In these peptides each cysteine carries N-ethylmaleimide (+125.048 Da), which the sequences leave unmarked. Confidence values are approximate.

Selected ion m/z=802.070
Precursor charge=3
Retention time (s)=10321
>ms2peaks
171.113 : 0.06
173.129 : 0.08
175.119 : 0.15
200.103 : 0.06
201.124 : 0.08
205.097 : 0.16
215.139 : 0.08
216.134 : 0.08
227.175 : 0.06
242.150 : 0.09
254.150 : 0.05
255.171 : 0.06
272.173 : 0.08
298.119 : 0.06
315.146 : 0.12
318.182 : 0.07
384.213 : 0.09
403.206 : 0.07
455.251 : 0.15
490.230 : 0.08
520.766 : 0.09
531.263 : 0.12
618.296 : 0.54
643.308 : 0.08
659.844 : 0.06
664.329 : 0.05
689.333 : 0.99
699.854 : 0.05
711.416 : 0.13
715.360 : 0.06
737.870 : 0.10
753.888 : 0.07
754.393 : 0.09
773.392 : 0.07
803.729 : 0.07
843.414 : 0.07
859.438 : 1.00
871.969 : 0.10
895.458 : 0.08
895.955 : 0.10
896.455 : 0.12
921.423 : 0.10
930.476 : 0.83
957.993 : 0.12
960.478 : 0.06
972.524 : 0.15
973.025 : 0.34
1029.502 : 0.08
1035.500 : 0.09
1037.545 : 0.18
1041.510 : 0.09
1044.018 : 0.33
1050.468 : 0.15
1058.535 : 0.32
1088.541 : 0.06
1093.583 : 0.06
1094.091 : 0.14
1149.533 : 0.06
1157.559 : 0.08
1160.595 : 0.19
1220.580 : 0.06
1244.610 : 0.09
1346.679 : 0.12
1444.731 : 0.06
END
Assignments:
- 175.119: y1+
- 403.206: y3+
- 531.263: y4+
- 618.296: y5+
- 689.333: y6+
- 859.438: y8+
- 930.476: y9+
- 1058.535: y10+
- 1244.610: y11+
- 1444.731: y13+
- 871.969: y16++
- 957.993: y18++
- 1044.018: y20++
- 205.097: b2+
- 318.182: b3+
- 490.230: b5+
- 960.478: b10+
- 1160.595: b12+
- 1346.679: b13+
- 737.870: b14++
- 773.392: b15++
- 1041.510: y10-NH3+
- 520.766: y10-H2O++
- 1035.500: y20-NH3++
- 1029.502: b11-H2O+
- 171.113: GI internal
- 173.129: LS-CO internal
- 200.103: QA internal
- 201.124: LS internal
- 242.150: AGI internal
- 315.146: WQ internal
Ranking:
* FGIGDGDGKLSLWQAGIASQNNR [0.99]
Elemental formula: C104H162N32O34; Calculated monoisotopic mass: 2403.1931 Da; Explained intensity: 67%; Backbone bonds with an ion: 14 of 22; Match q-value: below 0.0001; Protein: Uncharacterized protein DmX (Rbcn-3A, Q24593); Residues: 3214-3236; Order taken from the database: F1-G2, G4-D5, G6-D7, G8-L10, S11-L12, G16-I17

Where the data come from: The material is from Drosophila melanogaster. Conditions of this sample: strain: S2R+; material: cells; genotype: control knockdown (lacZ dsRNA). Proteolytic enzyme: trypsin. Acquisition: HCD on Q Exactive Plus.